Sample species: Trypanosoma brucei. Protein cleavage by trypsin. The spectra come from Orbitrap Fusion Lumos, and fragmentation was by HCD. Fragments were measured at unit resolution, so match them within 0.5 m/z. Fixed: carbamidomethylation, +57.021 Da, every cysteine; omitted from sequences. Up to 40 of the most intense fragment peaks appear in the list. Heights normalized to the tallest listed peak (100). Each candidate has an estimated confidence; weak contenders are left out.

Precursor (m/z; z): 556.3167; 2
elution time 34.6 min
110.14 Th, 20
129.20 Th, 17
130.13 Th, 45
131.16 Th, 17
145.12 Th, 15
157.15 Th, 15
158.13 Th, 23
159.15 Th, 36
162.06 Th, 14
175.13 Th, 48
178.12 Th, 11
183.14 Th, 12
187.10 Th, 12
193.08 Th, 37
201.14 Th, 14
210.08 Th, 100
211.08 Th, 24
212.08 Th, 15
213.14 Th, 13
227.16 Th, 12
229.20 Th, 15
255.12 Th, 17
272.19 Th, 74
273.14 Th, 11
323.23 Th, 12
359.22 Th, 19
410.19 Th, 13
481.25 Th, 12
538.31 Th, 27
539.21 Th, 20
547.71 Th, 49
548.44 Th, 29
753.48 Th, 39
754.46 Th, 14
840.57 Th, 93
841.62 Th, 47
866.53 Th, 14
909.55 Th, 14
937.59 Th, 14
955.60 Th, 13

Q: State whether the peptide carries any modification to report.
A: The answer is no.

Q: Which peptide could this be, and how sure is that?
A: RDPALAELAR 0.99

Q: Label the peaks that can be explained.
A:
129.20  a1
157.15  y1-H2O
158.13  y1-NH3
175.13  y1
229.20  y2-NH3
255.12  b2-NH3
272.19  b2
359.22  y3
547.71  precursor-H2O²⁺
753.48  b7
754.46  b7 iso1
840.57  y8
841.62  y8 iso1
866.53  b8
909.55  a9
937.59  b9
955.60  y9

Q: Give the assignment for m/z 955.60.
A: m/z 955.60 represents y9, namely the last 9 residues (DPALAELAR), charge 1+.

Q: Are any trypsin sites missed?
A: Missed after R1; count 1.

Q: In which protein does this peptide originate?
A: malate dehydrogenase (Tb10.61.0980, Q387X2), residues 68 to 77.

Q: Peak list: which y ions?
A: y1, y3, y8 and y9.